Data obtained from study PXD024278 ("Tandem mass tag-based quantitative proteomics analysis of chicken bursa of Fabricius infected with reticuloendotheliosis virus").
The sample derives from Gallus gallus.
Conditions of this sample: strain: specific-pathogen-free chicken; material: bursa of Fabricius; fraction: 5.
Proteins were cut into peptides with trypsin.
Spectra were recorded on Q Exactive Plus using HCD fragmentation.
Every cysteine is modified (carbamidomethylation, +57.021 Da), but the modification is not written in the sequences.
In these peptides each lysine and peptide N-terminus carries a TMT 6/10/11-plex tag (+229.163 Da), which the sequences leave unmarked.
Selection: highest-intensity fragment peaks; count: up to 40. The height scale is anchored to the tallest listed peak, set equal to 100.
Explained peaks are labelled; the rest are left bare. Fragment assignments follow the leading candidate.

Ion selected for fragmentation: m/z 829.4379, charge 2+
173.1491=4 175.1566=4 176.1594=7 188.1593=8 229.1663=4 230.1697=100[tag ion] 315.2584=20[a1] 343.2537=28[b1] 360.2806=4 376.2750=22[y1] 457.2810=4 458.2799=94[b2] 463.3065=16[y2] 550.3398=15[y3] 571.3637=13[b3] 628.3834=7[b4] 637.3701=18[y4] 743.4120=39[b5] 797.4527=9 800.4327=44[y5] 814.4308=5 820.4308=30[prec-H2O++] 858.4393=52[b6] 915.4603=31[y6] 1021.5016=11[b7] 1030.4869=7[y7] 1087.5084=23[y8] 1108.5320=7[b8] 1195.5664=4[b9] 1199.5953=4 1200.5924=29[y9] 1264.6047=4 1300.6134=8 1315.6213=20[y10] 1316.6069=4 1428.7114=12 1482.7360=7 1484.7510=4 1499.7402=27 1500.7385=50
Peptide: LDLGDDYSSSK
ID confidence: 99%
Modifications: only the fixed ones; Calculated monoisotopic mass: 1656.8612 Da; Precursor mass error: +0.0 ppm; Residues whose order the peaks leave open: none